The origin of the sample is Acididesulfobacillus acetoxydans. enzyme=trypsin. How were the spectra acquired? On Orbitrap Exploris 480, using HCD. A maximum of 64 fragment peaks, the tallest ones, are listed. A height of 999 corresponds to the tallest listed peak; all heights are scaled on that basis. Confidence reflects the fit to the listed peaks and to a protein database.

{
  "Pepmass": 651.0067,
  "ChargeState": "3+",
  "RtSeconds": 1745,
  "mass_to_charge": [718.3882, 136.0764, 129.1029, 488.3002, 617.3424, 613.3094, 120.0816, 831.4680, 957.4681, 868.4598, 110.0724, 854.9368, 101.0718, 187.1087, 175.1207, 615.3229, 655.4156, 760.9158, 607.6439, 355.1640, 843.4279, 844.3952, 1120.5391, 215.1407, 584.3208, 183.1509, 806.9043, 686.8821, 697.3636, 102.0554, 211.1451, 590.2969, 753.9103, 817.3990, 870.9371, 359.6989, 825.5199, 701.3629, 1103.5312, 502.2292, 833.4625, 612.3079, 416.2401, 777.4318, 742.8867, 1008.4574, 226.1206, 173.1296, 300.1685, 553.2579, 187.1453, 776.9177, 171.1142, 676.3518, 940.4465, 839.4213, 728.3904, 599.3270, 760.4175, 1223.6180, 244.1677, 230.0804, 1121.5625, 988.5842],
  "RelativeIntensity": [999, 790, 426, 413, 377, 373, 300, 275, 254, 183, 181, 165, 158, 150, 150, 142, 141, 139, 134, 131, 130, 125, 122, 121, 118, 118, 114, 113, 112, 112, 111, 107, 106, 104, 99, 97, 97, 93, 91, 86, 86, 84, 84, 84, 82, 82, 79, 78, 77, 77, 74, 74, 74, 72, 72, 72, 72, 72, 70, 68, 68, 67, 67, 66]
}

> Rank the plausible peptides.
LPQEFIDNYLTEGGARK [firm]

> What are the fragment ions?
ion	m/z
y7	718.3882
Y immonium	136.0764
y1-H2O	129.1029
y5	488.3002
y6	617.3424
y16^3	613.3094
F immonium	120.0816
y8	831.4680
b8	957.4681
Q immonium	101.0718
b5	615.3229
internal-PQE	355.1640
b7	843.4279
b9	1120.5391
internal-LT	215.1407
a2	183.1509
y14^2	806.9043
E immonium	102.0554
b2	211.1451
y15^2	870.9371
y7^2	359.6989
y7-NH3	701.3629
b9-NH3	1103.5312
internal-PQEF	502.2292
y11^2	612.3079
y8^2	416.2401
internal-PQ	226.1206
y6-H2O^2	300.1685
internal-LT-CO	187.1453
b8-NH3	940.4465
b6	728.3904
y6-H2O	599.3270
y11	1223.6180
internal-DN	230.0804